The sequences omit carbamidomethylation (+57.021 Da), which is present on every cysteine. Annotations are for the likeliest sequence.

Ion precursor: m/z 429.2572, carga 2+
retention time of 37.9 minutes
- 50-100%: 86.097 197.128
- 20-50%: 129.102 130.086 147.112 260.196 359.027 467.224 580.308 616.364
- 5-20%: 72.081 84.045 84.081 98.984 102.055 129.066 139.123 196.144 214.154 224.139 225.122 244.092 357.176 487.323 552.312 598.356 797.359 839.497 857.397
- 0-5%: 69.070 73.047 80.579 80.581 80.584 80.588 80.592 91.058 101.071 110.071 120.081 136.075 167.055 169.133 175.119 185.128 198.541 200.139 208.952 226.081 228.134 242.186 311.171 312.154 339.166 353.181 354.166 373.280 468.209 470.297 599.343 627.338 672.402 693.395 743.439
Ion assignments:
147.112,y1 +K
260.196,y2 +L
373.280,y3 +I
487.323,y4 +N
616.364,y5 +E
129.102,y1-H2O
130.086,y1-NH3
242.186,y2-H2O
470.297,y4-NH3
598.356,y5-H2O
599.343,y5-NH3
224.139,b2-H2O
225.122,b2-NH3
353.181,b3-H2O
354.166,b3-NH3
467.224,b4-H2O
468.209,b4-NH3
580.308,b5-H2O
693.395,b6-H2O
101.071,a1
214.154,a2
200.139,internal NI-CO
226.081,internal EN-H2O
228.134,internal NI
244.092,internal EN
339.166,internal IEN-H2O
357.176,internal IEN
84.045,immonium E-H2O
84.081,immonium K-NH3
86.097,immonium L/I
102.055,immonium E
Top hit: QIENILK 99%
Modifications: none
Calculated mass: 856.5018 Da
Precursor error: -2.3 ppm
Cleavages seen: 5 of 6
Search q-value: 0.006
Order taken from the database: Q1-I2

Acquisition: The sample was obtained from Schistosoma mansoni. Experimental condition: material: esophageal fragment of adult worm; time: adult, 45 days after mouse infection. For digestion, trypsin was used. Instrument = Q Exactive HF.